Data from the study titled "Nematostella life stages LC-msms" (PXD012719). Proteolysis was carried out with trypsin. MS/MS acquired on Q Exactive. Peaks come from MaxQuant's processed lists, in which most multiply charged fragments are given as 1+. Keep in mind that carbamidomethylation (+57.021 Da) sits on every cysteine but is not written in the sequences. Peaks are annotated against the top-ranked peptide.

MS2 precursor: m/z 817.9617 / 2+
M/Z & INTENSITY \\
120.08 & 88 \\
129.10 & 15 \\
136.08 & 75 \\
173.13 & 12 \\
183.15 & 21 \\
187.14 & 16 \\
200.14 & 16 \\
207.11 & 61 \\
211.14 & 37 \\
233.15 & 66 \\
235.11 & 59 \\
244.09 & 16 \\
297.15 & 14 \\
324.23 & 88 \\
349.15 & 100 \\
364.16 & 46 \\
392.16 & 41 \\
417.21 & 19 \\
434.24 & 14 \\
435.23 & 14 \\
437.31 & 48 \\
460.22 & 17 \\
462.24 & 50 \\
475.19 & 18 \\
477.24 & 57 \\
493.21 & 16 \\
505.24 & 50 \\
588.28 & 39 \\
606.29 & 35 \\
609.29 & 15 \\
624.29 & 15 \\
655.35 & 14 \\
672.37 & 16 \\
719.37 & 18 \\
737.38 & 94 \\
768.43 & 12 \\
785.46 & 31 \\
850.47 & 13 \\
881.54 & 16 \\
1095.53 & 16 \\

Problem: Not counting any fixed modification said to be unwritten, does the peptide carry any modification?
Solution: Modifications to report: none.

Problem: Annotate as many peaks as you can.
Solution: 120.08 immonium F; 136.08 immonium Y; 183.15 int LP-CO; 207.11 a2; 211.14 int LP; 233.15 y2; 235.11 b2; 324.23 int LPL; 349.15 b3; 434.24 a4; 435.23 y4-H2O; 437.31 int LPLL; 462.24 b4; 606.29 y7-H2O; 624.29 y7; 655.35 b6-NH3; 672.37 b6; 719.37 y8-H2O; 737.38 y8; 768.43 b7-NH3; 785.46 b7; 850.47 y9

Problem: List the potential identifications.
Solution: SFNLPLLILGGGGYTI (firm, 99%)

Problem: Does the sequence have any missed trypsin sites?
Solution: No site was missed.

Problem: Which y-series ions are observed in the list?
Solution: y2, y7, y8 and y9.

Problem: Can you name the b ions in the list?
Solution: b2, b3, b4, b6 and b7.

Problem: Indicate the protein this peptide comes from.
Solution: histone deacetylase (NEMVEDRAFT_v1g79092, A7RFA3), residues 291 to 306.